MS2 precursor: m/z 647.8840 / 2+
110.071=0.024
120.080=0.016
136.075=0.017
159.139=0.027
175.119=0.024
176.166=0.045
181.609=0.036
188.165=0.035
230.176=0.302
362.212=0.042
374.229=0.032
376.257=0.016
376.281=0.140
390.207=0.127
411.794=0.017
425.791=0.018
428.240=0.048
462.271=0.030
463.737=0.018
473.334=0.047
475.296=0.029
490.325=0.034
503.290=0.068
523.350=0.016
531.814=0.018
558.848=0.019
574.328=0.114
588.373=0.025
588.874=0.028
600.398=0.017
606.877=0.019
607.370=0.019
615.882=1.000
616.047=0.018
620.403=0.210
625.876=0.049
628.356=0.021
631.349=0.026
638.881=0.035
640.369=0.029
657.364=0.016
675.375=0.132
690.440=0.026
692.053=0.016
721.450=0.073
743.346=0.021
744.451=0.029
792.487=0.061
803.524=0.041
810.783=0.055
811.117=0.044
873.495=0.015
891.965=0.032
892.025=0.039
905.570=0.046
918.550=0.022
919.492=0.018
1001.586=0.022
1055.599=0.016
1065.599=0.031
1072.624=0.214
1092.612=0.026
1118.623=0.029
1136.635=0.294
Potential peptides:
* (tmt)-C(cam)LATPFK(tmt) - secure, 99%
Mods: a TMT 6/10/11-plex tag on the N-terminus, carbamidomethylation on C1 and a TMT 6/10/11-plex tag on K7
Monoisotopic mass: 1293.7521 Da
Precursor mass error: +1.1 ppm
Bonds covered: 6 of 6
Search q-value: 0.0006
Taxon: Escherichia coli
Observed mass: 1293.753 Da
Stretches of unproven order: none
Peaks accounted for: 120.080 = imm(F); 362.212 = a1; 376.281 = y1; 390.207 = b1; 475.296 = a2; 503.290 = b2; 523.350 = y2; 574.328 = b3; 620.403 = y3; 638.881 = precursor-H2O++; 657.364 = b4-H2O; 675.375 = b4; 721.450 = y4; 792.487 = y5; 905.570 = y6; 919.492 = b6

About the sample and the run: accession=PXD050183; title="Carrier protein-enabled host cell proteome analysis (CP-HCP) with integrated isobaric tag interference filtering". Origin (species): Escherichia coli. Sample details: strain: DH5-alpha; material: cell lysate digest; medium: LB broth. enzyme=trypsin. Note that the data were acquired on Orbitrap Fusion with HCD fragmentation.